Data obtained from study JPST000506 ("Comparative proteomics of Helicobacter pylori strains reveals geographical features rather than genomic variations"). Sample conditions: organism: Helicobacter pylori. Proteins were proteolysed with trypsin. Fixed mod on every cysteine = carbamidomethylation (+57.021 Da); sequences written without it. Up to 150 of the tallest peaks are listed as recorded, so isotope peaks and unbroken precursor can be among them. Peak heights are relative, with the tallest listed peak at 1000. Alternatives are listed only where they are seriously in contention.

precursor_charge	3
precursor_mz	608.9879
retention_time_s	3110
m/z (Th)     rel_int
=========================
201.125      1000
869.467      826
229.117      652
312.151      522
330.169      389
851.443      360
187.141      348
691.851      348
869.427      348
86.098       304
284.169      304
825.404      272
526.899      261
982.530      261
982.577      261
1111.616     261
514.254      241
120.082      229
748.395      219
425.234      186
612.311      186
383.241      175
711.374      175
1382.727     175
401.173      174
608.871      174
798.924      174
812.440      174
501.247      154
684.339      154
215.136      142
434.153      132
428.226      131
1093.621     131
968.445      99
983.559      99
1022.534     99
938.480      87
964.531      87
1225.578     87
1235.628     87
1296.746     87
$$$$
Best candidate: DLTIN(deam)GVEIGTVNDVHK
Estimated probability: 0.90
Mods: deamidation on N5 | Backbone bonds with an ion: 10 of 16 | Residues the ladder does not order: D1-L2, N5-E8, N13-D14, H16-K17
Labelled peaks: 86.098 (imm. L/I) | 201.125 (a2) | 229.117 (b2) | 284.169 (y2) | 312.151 (b3-H2O) | 330.169 (b3) | 383.241 (y3) | 425.234 (b4-H2O) | 612.311 (y5) | 691.851 (y13++) | 711.374 (y6) | 748.395 (y14++) | 798.924 (y15++) | 812.440 (y7) | 825.404 (b8-H2O) | 851.443 (y8-H2O) | 869.467 (y8) | 938.480 (b9-H2O) | 964.531 (y9-H2O) | 982.530 (y9)